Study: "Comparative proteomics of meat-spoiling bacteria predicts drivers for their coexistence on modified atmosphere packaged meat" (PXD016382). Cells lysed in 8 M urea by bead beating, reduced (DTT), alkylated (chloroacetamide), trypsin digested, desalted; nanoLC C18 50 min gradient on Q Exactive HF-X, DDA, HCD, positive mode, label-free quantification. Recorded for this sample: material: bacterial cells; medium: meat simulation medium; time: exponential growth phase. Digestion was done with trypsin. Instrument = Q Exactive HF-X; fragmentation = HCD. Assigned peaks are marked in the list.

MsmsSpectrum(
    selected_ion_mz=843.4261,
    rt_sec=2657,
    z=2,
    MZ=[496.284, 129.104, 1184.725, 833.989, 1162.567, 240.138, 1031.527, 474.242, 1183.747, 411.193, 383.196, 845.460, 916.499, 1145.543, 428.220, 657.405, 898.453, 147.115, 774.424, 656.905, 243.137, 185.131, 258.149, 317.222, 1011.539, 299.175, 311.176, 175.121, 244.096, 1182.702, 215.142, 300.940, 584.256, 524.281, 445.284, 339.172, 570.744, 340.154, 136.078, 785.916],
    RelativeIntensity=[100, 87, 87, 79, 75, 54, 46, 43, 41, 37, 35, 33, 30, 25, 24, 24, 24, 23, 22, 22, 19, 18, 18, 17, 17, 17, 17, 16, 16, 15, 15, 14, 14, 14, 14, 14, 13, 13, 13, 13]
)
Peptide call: unknown